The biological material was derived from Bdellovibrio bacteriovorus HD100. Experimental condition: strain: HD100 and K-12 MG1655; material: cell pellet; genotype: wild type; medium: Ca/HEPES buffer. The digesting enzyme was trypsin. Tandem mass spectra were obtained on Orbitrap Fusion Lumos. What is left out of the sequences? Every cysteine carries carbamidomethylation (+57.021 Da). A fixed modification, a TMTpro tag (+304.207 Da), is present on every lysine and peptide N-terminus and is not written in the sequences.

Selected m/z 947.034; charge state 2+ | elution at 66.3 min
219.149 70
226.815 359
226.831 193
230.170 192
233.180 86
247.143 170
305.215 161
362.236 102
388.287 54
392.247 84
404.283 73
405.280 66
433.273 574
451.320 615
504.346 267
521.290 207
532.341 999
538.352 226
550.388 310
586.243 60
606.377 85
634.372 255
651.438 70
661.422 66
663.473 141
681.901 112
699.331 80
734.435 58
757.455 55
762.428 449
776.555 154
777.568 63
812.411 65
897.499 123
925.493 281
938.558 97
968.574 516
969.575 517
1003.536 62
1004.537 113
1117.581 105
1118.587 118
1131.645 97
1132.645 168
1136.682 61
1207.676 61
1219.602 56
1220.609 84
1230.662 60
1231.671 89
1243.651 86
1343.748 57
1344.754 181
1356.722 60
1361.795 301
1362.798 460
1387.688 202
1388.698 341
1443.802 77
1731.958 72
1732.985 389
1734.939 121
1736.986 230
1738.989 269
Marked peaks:
451.320 → y1
538.352 → y2
651.438 → y3
968.574 → y6
1131.645 → y7
392.247 → b1
521.290 → b2
634.372 → b3
762.428 → b4
925.493 → b5
1004.537 → b6-H2O
606.377 → a3
734.435 → a4
897.499 → a5
305.215 → cleaved tag
969.575 → y6 isotope
Likeliest peptide: SEIQYPGYLSK
How sure: 99%
Other possibilities: none
Modified residues: only the fixed ones
Theoretical neutral mass: 1892.0541 Da
Explained intensity: 32%
Bonds covered: 8 of 10
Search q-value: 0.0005
Precursor neutral mass: 1892.053 Da